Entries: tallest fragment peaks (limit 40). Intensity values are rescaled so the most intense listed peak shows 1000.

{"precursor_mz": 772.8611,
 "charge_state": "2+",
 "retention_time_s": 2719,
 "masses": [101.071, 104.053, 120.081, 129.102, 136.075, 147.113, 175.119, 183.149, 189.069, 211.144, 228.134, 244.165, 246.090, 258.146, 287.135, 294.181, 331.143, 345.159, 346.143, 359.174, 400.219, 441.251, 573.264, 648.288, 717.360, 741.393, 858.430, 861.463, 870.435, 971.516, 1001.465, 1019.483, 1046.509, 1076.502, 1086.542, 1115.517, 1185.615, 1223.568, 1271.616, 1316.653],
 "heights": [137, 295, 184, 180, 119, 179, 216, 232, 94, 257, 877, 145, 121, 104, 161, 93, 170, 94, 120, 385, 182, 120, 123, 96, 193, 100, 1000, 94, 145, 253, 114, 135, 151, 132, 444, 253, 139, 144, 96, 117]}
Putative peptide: AAMGVNMETAQFFK, high
Modifications: none; Molecular formula: C68H105N17O20S2; Intensity explained: 30%; Bonds covered: 8 of 13; Observed mass: 1543.708 Da; Order taken from the database: A1-M3, N6-M7, T9-Q11
Annotated peaks: {"int(AMGV)": 359.17, "Imm-M": 104.05, "y9": 1115.52, "Imm-F": 120.08, "y1-H2O": 129.10, "y1": 147.11, "b4": 331.14, "y7": 870.44, "Imm-Q": 101.07, "y3": 441.25, "y6": 741.39, "y11": 1271.62, "int(VNM)": 345.16, "y2": 294.18}

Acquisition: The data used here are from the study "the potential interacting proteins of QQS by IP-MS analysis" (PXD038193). The analysed material came from Arabidopsis thaliana. Experimental condition: material: anthers; time: flower stage 12-15; genotype: wild type; extract: anti-FLAG immunoprecipitation. Protein digestion was performed with trypsin. Instrument and fragmentation method: LTQ, HCD.